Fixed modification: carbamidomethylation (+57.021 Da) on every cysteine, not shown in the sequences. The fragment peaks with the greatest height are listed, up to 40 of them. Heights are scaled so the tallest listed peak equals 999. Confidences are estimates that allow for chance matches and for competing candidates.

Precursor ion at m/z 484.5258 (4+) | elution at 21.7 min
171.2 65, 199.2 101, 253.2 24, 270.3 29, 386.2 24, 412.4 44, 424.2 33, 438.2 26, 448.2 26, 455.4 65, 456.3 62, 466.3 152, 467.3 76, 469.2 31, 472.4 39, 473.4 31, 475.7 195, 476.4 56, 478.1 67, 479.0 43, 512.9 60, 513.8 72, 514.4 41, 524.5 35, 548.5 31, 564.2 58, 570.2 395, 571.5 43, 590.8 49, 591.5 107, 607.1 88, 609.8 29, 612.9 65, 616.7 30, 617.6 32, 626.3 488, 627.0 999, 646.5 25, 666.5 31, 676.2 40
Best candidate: VQHSTLKDPLIVKWDR (0.99)
Mods: none | Formula: C88H143N25O24 | Precursor error: +0.2 ppm | Explained intensity: 24% | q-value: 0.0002 | Measured neutral mass: 1934.074 Da | Residues whose order the peaks leave open: V1-Q2, H3-D8, P9-R16
Fragment ions: 513.8 -> y8++; 570.2 -> y14+++; 626.3 -> y10-H2O++

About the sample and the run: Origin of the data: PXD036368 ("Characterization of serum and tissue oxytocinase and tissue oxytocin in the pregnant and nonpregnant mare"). The specimen is from Equus caballus. Enzyme used for proteolysis: trypsin. Data acquired on Orbitrap Fusion. The fragment scans are low resolution (about ±0.5 m/z).